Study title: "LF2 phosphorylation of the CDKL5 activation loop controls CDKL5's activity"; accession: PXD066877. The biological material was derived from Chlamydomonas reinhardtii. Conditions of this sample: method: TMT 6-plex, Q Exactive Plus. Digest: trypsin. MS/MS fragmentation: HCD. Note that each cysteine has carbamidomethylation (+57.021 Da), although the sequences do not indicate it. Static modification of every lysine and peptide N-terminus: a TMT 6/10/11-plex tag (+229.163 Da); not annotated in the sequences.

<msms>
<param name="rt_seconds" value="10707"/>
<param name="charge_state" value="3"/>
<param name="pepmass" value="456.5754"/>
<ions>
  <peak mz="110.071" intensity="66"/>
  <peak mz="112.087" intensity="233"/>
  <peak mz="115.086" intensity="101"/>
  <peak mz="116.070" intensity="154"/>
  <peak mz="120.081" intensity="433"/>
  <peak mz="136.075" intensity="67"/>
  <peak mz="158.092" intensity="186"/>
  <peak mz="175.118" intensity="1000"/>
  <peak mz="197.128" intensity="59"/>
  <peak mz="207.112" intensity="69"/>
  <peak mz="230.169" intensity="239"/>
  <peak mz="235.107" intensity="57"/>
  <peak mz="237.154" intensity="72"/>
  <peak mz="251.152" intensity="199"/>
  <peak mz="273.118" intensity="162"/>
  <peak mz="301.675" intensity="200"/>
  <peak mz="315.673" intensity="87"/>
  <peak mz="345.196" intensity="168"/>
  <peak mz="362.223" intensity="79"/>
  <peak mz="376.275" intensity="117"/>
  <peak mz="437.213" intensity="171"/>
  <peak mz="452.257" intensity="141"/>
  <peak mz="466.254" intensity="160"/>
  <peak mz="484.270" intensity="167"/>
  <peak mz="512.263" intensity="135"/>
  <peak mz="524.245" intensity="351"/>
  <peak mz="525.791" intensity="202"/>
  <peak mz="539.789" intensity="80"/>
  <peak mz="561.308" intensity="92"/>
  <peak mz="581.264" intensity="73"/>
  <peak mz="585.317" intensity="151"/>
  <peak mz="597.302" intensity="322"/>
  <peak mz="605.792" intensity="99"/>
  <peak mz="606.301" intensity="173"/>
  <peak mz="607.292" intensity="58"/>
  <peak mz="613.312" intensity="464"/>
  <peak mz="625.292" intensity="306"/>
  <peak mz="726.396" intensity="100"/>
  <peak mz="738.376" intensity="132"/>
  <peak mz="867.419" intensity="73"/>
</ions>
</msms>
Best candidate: DRELTSFDR [high, 99%]
Modifications: only the fixed ones; Formula: C55[13C]4H95N16[15N]O20; Error: -0.0 ppm; Explained intensity: 74%; Backbone bonds with an ion: 8 of 8; Protein match: Flagellar associated protein (CHLRE_16g654150v5, A0A2K3CT22); Observed mass: 1366.704 Da; Order not shown by the fragments: none
Fragment matches:
* 175.118 = y1
* 613.312 = b3-NH3
* 120.081 = F immonium
* 524.245 = y4
* 597.302 = b8^2+
* 625.292 = y5
* 230.169 = whole tag
* 112.087 = R-NH3 immonium
* 251.152 = b2^2+
* 158.092 = y1-NH3
* 437.213 = y3
* 345.196 = b1
* 484.270 = b2-NH3
* 273.118 = y2-NH3
* 466.254 = b6^2+
* 512.263 = y8^2+
* 738.376 = y6
* 726.396 = b4-NH3
* 315.673 = b3^2+
* 539.789 = b7^2+
* 867.419 = y7
* 207.112 = int. SF-CO
* 235.107 = int. SF